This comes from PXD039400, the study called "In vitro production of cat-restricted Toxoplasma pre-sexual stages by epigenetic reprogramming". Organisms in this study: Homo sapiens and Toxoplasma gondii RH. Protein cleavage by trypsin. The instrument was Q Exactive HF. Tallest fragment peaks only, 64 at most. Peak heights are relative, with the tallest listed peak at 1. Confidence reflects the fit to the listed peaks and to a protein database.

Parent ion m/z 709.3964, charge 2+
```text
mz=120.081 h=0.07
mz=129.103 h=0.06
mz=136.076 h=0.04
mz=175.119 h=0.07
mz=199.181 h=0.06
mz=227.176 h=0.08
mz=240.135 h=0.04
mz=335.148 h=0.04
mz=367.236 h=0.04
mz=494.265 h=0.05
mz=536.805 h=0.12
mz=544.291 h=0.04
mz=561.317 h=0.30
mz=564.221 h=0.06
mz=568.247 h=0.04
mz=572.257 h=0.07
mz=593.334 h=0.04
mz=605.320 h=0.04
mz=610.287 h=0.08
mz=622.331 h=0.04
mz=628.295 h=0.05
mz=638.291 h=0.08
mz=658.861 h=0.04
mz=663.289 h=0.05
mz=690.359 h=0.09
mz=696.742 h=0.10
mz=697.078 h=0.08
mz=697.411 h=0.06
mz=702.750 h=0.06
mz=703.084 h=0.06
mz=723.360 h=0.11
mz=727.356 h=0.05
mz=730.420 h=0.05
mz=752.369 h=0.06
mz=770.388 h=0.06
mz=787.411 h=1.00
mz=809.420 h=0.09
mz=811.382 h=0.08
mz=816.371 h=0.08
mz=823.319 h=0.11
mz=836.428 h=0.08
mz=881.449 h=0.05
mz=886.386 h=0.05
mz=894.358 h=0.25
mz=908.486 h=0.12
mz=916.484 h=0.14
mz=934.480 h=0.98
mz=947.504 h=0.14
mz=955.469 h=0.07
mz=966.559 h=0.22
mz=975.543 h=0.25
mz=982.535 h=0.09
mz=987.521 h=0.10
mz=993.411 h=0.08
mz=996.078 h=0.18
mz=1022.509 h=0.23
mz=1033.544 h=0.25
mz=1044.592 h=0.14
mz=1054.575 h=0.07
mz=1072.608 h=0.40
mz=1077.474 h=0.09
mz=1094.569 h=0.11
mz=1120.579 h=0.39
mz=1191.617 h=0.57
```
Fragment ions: y1 = 175.119 | y5 = 561.317 | y6 = 690.359 | y7 = 787.411 | y8 = 934.480 | y9 = 1033.544 | y10 = 1120.579 | y11 = 1191.617 | b2 = 227.176 | y5-NH3 = 544.291 | y7-NH3 = 770.388 | b4-H2O = 367.236 | a2 = 199.181 | int PAA = 240.135 | immonium F = 120.081
First choice: LLASVFPEPAAFR [0.99]
Modifications: none
Formula: C68H104N16O17
Calculated mass: 1416.7765 Da
Mass error: +1.2 ppm
Bonds covered: 8 of 12
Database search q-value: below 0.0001
Organism: Toxoplasma gondii
Observed mass: 1416.778 Da
Further peaks fit a co-eluting peptide: AQC(cam)HLILGELVAC(cam)VNDC(cam)R, charge 3, m/z 710.01; its peaks: y2 = 335.148 | y4 = 564.221 | y5 = 663.289 | b6 = 723.360 | y6 = 823.319 | y7 = 894.358 | b9 = 1022.509